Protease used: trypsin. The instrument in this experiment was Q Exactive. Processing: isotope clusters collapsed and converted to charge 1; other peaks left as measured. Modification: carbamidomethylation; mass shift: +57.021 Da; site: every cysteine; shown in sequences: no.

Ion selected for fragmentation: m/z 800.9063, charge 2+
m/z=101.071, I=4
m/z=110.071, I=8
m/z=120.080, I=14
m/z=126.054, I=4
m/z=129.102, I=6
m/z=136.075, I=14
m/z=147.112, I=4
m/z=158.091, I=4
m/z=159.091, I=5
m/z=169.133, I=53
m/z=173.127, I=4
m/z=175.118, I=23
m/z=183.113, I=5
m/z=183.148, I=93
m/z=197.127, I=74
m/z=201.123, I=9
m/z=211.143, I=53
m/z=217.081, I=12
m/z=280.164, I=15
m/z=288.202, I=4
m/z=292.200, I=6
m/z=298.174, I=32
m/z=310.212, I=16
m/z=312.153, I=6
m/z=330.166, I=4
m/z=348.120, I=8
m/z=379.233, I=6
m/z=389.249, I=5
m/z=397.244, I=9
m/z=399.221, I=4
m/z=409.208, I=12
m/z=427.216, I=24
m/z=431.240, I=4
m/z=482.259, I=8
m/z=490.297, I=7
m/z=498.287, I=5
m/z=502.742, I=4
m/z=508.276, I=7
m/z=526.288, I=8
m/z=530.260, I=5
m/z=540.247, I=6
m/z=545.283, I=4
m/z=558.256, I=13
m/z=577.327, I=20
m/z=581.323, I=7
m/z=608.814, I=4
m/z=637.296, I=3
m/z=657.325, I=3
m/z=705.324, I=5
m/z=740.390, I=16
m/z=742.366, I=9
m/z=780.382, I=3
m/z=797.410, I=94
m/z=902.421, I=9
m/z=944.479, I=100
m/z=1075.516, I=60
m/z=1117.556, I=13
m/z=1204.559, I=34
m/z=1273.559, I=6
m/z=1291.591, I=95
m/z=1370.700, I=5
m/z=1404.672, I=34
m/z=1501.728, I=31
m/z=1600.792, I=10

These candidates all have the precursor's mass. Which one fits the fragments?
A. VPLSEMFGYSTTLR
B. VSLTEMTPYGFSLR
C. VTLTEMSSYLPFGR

Candidate A, VPLSEMFGYSTTLR.

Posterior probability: 0.99
Peak identities: 120.080 -> Imm-F, 136.075 -> Imm-Y, 158.091 -> y(1)-NH3, 169.133 -> a(2), 173.127 -> internal LS-CO, 175.118 -> y(1), 183.113 -> internal LS-H2O, 183.148 -> internal PL-CO, 197.127 -> b(2), 201.123 -> internal LS, 211.143 -> internal PL, 217.081 -> internal SE, 280.164 -> internal PLS-H2O, 288.202 -> y(2), 292.200 -> b(3)-H2O, 298.174 -> internal PLS, 310.212 -> b(3), 312.153 -> internal LSE-H2O, 330.166 -> internal LSE, 348.120 -> internal SEM, 379.233 -> b(4)-H2O, 389.249 -> y(3), 397.244 -> b(4), 427.216 -> internal PLSE, 490.297 -> y(4), 498.287 -> a(5), 508.276 -> b(5)-H2O, 526.288 -> b(5), 558.256 -> internal PLSEM, 577.327 -> y(5), 637.296 -> y(11)-H2O++, 657.325 -> b(6), 705.324 -> internal PLSEMF, 740.390 -> y(6), 742.366 -> y(13)-H2O++, 780.382 -> y(7)-NH3, 797.410 -> y(7), 944.479 -> y(8), 1075.516 -> y(9), 1204.559 -> y(10), 1291.591 -> y(11), 1404.672 -> y(12), 1501.728 -> y(13), 1600.792 -> p